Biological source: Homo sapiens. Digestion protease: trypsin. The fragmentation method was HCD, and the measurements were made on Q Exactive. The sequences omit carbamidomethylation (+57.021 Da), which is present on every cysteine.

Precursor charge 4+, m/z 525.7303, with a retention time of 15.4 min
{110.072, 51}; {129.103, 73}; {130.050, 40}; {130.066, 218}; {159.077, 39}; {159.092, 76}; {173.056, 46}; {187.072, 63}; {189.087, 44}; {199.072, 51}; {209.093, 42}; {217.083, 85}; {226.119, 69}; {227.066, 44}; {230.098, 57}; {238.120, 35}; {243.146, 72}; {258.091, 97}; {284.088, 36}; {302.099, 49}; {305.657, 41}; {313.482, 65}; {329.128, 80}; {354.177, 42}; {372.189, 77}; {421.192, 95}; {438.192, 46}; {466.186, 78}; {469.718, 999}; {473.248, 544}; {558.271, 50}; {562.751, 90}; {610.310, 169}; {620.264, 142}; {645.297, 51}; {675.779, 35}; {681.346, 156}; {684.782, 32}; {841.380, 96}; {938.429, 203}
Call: NKEWSSEDGEPCAHPNSR (99%)
Chemical formula: C85H126N28O33S; Calculated mass: 2098.8763 Da; Mass error: +7.5 ppm; Backbone bonds with an ion: 12 of 17; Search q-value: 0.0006; Protein match: Phosphoenolpyruvate carboxykinase, cytosolic [GTP] (PCK1, P35558); Stretches of unproven order: N1-K2, G9-E10, P15-R18
Annotated peaks:
ion	m/z
y8++	469.718
y4	473.248
y8	938.429
y5	610.310
y6	681.346
y11++	620.264
int PC	258.091
y7	841.380
y7++	421.192
y10++	562.751
int SE	217.083
int PCA	329.128
int PCAH	466.186
b3	372.189
imm W	159.092
b2	243.146
b2-NH3	226.119
y8+++	313.482
int GE	187.072
int PC-CO	230.098
int SE-H2O	199.072
imm H	110.072
b5	645.297
b4	558.271
int EDG	302.099
int DG	173.056
int SE-CO	189.087
b3-H2O	354.177
y5++	305.657
int GE-CO	159.077
int EDG-H2O	284.088
y12-H2O++	675.779
y12++	684.782